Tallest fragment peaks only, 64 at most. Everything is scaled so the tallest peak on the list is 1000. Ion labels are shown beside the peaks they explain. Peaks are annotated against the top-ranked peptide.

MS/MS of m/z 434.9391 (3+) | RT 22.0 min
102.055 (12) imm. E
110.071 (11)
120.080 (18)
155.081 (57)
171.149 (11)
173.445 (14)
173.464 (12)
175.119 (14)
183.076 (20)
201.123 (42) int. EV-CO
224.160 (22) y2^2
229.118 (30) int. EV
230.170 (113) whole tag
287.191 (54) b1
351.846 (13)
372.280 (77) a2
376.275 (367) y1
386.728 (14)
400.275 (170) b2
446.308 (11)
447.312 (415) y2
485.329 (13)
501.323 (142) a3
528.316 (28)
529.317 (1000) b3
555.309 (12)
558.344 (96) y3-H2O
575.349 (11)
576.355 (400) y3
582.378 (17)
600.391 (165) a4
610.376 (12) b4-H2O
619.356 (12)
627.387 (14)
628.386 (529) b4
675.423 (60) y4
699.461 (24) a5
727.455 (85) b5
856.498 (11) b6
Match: (tmt)-GIEVVEAK(tmt) (confident)
Elemental formula: C53[13C]8H105N11[15N]2O17
Precursor mass error: -0.4 ppm
Intensity explained: 93%
Bond coverage: 7 of 7
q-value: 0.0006
Precursor neutral mass: 1301.795 Da
Order not fixed by the main ion series: none

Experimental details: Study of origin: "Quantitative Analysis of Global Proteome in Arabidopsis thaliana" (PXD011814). The sample was sourced from Arabidopsis thaliana. Quantitative proteomics of Arabidopsis thaliana seedlings comparing the gr1 mutant with wild type. Samples were TMT 6-plex labelled, pooled and fractionated by high pH reverse-phase HPLC, so each run is one fraction of the mixed sample. Sample details: material: seedling. Protease: trypsin. MS instrument: Q Exactive | fragmentation: HCD.